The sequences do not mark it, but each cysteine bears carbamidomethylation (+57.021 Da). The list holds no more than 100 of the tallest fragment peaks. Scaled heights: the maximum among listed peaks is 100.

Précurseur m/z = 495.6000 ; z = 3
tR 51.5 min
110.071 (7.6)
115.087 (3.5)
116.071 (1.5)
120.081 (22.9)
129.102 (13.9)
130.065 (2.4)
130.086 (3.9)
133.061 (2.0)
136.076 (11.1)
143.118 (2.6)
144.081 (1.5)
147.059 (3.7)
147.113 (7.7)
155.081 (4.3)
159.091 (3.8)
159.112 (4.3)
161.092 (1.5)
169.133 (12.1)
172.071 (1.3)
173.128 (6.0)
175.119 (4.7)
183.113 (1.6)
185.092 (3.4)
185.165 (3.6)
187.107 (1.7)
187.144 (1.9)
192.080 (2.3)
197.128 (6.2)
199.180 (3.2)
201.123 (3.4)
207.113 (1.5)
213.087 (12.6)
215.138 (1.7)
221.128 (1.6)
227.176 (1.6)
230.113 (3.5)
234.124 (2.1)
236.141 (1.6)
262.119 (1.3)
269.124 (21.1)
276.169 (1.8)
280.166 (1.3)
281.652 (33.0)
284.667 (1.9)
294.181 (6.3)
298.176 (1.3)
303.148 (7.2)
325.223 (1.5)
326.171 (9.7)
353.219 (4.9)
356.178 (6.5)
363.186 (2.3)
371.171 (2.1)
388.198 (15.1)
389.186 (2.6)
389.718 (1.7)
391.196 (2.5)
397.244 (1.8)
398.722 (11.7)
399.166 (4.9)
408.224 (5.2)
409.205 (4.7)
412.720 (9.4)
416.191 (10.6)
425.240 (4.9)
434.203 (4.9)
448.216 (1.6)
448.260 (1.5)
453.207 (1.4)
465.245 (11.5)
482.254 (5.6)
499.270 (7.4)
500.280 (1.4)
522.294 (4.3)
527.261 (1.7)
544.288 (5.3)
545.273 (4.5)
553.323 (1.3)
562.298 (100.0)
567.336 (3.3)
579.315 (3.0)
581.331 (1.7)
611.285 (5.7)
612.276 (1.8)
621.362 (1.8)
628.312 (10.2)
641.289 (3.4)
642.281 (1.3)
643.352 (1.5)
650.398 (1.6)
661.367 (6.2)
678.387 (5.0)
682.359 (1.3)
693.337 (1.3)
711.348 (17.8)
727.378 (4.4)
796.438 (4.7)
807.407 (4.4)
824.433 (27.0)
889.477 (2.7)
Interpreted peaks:
120.081 F immonium
129.102 y1-H2O
130.086 y1-NH3
147.059 a1
147.113 y1
155.081 internal PG
169.133 internal PV-CO
172.071 internal GN
185.092 internal PD-CO
197.128 internal PV
213.087 internal PD
234.124 internal NF-CO
262.119 internal NF
269.124 internal PGN
276.169 y2-H2O
281.652 y5^2
294.181 y2
303.148 b2
325.223 internal KPV
326.171 internal PDL
356.178 b6^2
391.196 y3-NH3
408.224 y3
409.205 internal PVPD
412.720 b7^2
416.191 internal PGNF
425.240 internal VPDL
448.216 y4-NH3
465.245 y4
499.270 b4
522.294 internal PVPDL
545.273 y5-NH3
562.298 y5
579.315 internal PDLVPG
621.362 internal PVPDLV
661.367 y6
693.337 b6-H2O
711.348 b6
796.438 a7
807.407 b7-NH3
824.433 b7
889.477 y8
Sequence: (+43.01)-MKPVPDLVPGNFK (90%)
Mods: carbamylation on the N-terminus | Monoisotopic mass: 1483.7857 Da | Intensity explained: 68% | Protein's organism: Homo sapiens | Order not shown by the fragments: M1-K2, P3-V4

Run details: Source organism: Homo sapiens. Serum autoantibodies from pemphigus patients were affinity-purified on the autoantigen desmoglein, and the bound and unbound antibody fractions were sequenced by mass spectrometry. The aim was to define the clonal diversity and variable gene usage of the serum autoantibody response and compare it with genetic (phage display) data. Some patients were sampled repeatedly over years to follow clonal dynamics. Digestion enzyme: trypsin. Acquired with HCD fragmentation.